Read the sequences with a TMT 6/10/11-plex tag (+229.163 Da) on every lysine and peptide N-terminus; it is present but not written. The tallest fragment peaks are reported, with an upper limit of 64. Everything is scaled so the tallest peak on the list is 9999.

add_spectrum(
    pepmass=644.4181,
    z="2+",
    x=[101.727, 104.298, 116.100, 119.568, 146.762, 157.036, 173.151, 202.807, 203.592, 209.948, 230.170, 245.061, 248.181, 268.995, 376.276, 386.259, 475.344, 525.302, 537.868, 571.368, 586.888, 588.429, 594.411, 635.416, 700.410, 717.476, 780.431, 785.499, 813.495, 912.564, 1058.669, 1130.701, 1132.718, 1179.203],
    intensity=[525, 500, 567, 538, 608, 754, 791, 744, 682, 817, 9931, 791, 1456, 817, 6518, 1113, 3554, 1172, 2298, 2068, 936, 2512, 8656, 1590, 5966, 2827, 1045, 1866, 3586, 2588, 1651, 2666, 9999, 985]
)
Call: IIDELVK (prob. 0.85)
Calculated monoisotopic mass: 1286.8215 Da
Precursor error: +0.1 ppm
Backbone bonds with an ion: 4 of 6
Neutral mass: 1286.822 Da
Labelled peaks: 230.170 cleaved tag, 376.276 y1, 475.344 y2, 571.368 b3, 588.429 y3, 635.416 prec-H2O++, 700.410 b4, 717.476 y4, 785.499 a5, 813.495 b5, 912.564 b6

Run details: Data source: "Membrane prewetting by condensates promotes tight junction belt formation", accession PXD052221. The sample is from Canis lupus familiaris. The sample: strain: MDCK-II. Proteins were proteolysed with trypsin. MS instrument: Orbitrap Fusion Lumos.